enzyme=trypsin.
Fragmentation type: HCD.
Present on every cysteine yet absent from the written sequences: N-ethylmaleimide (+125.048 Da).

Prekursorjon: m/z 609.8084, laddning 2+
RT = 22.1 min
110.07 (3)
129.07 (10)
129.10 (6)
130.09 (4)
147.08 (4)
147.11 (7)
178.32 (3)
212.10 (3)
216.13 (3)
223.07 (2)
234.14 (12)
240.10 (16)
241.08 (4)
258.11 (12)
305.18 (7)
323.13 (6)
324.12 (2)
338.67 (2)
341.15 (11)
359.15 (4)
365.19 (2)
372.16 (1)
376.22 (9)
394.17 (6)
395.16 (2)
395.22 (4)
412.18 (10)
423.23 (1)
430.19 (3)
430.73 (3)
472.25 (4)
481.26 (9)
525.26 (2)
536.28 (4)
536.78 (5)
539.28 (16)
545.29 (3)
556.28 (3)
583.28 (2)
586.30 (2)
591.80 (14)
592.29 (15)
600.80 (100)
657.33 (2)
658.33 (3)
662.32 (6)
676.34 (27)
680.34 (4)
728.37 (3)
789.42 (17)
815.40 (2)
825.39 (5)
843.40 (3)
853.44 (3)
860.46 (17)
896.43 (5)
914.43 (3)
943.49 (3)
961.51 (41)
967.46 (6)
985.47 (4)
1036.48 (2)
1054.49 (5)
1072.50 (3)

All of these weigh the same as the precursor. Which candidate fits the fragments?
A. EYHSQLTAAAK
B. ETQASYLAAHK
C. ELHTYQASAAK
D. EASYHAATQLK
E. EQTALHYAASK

E

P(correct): 99%
Fragment matches:
ion	m/z
imm(H)	110.07
y1-H2O	129.10
y1-NH3	130.09
y1	147.11
y2-H2O	216.13
y2	234.14
b2-H2O	240.10
b2-NH3	241.08
b2	258.11
y3	305.18
y6^2	338.67
b3-H2O	341.15
b3	359.15
internal HYA	372.16
y4	376.22
y7^2	395.22
b4-H2O	412.18
internal TALH	423.23
b4	430.19
y8^2	430.73
y9-H2O^2	472.25
y9^2	481.26
b5-H2O	525.26
y10-H2O^2	536.28
y10-NH3^2	536.78
y5	539.28
y10^2	545.29
precursor-H2O^2	600.80
y6-H2O	658.33
b6-H2O	662.32
y6	676.34
b6	680.34
y7	789.42
a7	815.40
b7-H2O	825.39
b7	843.40
y8	860.46
b8-H2O	896.43
b8	914.43
y9-H2O	943.49
y9	961.51
b9-H2O	967.46
b9	985.47
b10-H2O	1054.49
b10	1072.50